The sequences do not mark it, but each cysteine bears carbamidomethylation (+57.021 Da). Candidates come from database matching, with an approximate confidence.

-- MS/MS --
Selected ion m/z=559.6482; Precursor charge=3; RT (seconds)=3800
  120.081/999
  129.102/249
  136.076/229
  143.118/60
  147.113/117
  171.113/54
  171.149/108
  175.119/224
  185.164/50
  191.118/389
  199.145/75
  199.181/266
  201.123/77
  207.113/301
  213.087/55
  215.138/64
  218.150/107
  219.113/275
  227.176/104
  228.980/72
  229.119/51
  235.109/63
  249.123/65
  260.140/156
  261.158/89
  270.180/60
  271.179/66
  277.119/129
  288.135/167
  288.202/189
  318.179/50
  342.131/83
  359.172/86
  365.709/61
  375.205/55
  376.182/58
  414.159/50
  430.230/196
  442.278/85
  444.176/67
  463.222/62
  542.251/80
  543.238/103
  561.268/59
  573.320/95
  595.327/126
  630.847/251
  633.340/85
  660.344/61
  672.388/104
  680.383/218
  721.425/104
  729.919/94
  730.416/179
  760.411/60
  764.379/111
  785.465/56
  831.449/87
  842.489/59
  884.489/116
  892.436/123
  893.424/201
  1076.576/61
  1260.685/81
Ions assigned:
- 175.119: y(1)
- 288.202: y(2)
- 442.278: y(4)
- 573.320: y(5)
- 672.388: y(6)
- 785.465: y(7)
- 842.489: y(8)
- 1076.576: y(10)
- 595.327: y(11)++
- 1260.685: y(12)
- 630.847: y(12)++
- 680.383: y(13)++
- 729.919: y(14)++
- 219.113: b(2)
- 318.179: b(3)
- 271.179: y(2)-NH3
- 191.118: a(2)
- 143.118: int. VA-CO
- 171.113: int. VA
- 171.149: int. VV-CO
- 199.145: int. VV
- 270.180: int. VVA
- 120.081: Imm-F
Top hit: AFVVALD(-18.01)HGLVMGPLR
Posterior probability: 0.85
Close rivals: anything else, 0.15
Mods: dehydration on D7 | Molecular formula: C78H125N21O18S | Error: -0.3 ppm | Precursor neutral mass: 1675.923 Da | Stretches of unproven order: A1-F2, D7-H8, G13-P14

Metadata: Sample conditions: organism: Metallosphaera javensis; material: whole cells; treatment: none (host monoculture). Digestion enzyme: trypsin. Tandem mass spectra were obtained on Orbitrap Exploris 480 by means of HCD fragmentation.